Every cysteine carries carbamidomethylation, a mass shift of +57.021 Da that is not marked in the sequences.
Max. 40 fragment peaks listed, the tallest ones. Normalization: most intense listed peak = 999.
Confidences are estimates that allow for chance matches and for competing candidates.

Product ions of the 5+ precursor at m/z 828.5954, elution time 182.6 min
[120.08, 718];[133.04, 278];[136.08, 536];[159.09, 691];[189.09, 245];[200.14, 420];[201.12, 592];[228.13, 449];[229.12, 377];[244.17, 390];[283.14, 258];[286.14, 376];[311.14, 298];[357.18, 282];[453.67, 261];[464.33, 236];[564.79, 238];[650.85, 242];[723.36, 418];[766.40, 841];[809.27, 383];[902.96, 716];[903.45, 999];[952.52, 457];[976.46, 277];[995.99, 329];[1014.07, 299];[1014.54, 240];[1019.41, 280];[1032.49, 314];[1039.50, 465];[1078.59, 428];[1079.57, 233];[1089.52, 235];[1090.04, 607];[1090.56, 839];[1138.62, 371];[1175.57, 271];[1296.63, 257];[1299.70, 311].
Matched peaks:
766.40 → y13(2+)
902.96 → y16(2+) +GSE
995.99 → y17(2+) +W
1039.50 → y18(2+) +S
1090.04 → y19(2+) +T
189.09 → b2 +ST
809.27 → b9
1019.41 → b11 +PL
133.04 → immonium C(cam)
136.08 → immonium Y
159.09 → immonium W
903.45 → y16(2+) M+1
Call: STCSGDSGGPLVCN(deam)GVLQGITSWGSEPCALPERPSLYTK
Match confidence: very low, 30%
Also possible: STCSGDSGGPLVCNGVLQGITSWGSEPCALPERPSLYTK with an M+1 precursor, very low, 25%; none of these, low, 45%
Measured neutral mass: 4137.941 Da

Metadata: The sample was sourced from Homo sapiens. Conditions of this sample: material: prostate tissue (FFPE radical prostatectomy); extract: whole cell protein extract, SAX fractionated; method: Super-SILAC spike-in reference, Q Exactive. The peptides come from proteins digested with trypsin. Spectra were acquired by HCD fragmentation.